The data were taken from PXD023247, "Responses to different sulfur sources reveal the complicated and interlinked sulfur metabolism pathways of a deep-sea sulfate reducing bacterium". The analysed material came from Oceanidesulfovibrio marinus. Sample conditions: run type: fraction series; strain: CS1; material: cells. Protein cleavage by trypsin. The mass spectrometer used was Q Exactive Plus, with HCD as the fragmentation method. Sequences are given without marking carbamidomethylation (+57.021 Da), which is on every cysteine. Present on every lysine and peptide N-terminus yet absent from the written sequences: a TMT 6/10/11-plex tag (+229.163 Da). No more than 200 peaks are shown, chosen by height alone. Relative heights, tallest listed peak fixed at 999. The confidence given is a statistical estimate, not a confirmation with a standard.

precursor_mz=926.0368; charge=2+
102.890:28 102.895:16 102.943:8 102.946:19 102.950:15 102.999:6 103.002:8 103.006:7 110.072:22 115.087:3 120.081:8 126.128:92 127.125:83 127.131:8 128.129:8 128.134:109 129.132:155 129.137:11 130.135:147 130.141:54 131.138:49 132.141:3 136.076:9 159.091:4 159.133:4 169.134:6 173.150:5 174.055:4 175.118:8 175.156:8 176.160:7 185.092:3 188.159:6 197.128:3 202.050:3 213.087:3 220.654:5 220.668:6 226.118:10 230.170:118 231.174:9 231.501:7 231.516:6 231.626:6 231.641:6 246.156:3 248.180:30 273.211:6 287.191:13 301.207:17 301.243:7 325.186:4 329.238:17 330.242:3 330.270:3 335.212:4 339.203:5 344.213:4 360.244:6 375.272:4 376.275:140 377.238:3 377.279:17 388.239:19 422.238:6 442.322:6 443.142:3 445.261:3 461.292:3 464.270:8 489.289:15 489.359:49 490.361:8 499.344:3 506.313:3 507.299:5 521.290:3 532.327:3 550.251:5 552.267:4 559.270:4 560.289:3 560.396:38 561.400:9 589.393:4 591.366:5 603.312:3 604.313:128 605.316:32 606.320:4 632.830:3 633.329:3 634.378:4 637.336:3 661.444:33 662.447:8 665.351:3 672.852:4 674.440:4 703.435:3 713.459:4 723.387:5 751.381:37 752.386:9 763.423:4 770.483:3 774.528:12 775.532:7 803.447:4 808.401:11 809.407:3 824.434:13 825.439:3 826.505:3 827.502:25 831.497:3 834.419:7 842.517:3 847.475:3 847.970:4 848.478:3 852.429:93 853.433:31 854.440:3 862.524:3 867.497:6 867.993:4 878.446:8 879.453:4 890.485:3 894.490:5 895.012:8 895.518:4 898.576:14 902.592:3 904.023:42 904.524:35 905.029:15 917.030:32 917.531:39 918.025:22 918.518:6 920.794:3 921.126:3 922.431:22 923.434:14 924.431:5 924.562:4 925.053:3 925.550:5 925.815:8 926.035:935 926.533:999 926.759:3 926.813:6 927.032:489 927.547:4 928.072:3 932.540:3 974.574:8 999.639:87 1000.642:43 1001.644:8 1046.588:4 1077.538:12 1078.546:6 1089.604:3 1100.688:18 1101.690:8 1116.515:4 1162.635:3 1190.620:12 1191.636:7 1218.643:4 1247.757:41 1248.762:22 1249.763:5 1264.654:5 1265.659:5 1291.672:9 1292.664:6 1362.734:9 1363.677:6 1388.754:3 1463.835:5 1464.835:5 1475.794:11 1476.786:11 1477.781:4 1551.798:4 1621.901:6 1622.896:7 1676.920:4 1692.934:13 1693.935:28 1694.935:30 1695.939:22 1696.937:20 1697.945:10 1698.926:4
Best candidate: GTTDFTPQLTALK
ID confidence: very high
Alternatives: none close
PTMs: only the fixed ones
Molecular formula: C78[13C]8H141N17[15N]2O25
Calculated mass: 1850.0555 Da
Precursor error: +1.9 ppm
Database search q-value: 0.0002
Residues the ladder does not order: none
Interpreted peaks:
* 120.08 = imm. F
* 126.13 = reporter
* 127.13 = reporter
* 127.13 = reporter
* 128.13 = reporter
* 128.13 = reporter
* 129.13 = reporter
* 129.14 = reporter
* 130.14 = reporter
* 130.14 = reporter
* 131.14 = reporter
* 132.14 = reporter 13C
* 226.12 = internal PQ
* 230.17 = whole tag
* 231.17 = whole tag 13C
* 287.19 = b1
* 339.20 = internal PQL
* 360.24 = a2
* 376.28 = y1
* 377.28 = y1 13C
* 388.24 = b2
* 461.29 = a3
* 489.29 = b3
* 489.36 = y2
* 490.36 = y2 13C
* 560.40 = y3
* 561.40 = y3 13C
* 604.31 = b4
* 605.32 = b4 13C
* 606.32 = b4 13C2
* 661.44 = y4
* 662.45 = y4 13C
* 723.39 = a5
* 751.38 = b5
* 752.39 = b5 13C
* 774.53 = y5
* 775.53 = y5 13C
* 824.43 = a6
* 825.44 = a6 13C
* 834.42 = b6-H2O
* 852.43 = b6
* 853.43 = b6 13C
* 854.44 = b6 13C2
* 902.59 = y6
* 917.03 = precursor-H2O++
* 917.53 = precursor-H2O++ 13C
* 918.03 = precursor-H2O++ 13C2
* 926.04 = precursor++
* 926.53 = precursor++ 13C
* 927.03 = precursor++ 13C2
* 999.64 = y7
* 1000.64 = y7 13C
* 1001.64 = y7 13C2
* 1077.54 = b8
* 1078.55 = b8 13C
* 1100.69 = y8
* 1101.69 = y8 13C
* 1162.64 = a9
* 1190.62 = b9
* 1247.76 = y9
* 1248.76 = y9 13C
* 1249.76 = y9 13C2
* 1291.67 = b10
* 1463.84 = y11
* 1464.84 = y11 13C
* 1475.79 = b12
* 1476.79 = b12 13C
* 1477.78 = b12 13C2